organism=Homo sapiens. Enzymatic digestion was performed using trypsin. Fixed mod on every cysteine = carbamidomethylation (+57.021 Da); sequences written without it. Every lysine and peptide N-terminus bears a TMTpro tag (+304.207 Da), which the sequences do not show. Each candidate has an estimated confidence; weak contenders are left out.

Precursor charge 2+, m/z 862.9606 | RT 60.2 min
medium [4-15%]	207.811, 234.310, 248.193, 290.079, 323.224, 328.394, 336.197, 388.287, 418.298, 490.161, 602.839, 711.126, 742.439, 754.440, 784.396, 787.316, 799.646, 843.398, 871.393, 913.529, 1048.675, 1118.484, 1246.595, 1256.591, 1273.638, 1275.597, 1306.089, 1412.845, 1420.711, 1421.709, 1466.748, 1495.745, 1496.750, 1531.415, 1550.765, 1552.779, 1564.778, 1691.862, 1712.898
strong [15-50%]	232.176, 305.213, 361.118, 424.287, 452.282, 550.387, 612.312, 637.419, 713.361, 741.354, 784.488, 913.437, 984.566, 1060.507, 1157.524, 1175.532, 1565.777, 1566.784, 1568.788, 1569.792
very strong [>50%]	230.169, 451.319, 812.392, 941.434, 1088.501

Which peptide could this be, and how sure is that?
FCEAEFSVK - 0.99

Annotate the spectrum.
451.319 y1; 550.387 y2; 637.419 y3; 784.488 y4; 913.529 y5; 984.566 y6; 1273.638 y8; 452.282 b1; 612.312 b2; 741.354 b3; 812.392 b4; 941.434 b5; 1088.501 b6; 1175.532 b7; 1157.524 b7-H2O; 1256.591 b8-H2O; 424.287 a1; 713.361 a3; 784.396 a4; 913.437 a5; 1060.507 a6; 290.079 internal-CE; 361.118 internal-CEA; 490.161 internal-CEAE; 305.213 cleaved tag

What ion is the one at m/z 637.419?
The peak at m/z 637.419 is y3: the last 3 residues (SVK), charge 1+.

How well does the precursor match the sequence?
Calc. m/z 862.9623, error -2.0 ppm.

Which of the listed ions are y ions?
y1, y2, y3, y4, y5, y6 and y8.

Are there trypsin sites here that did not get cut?
None.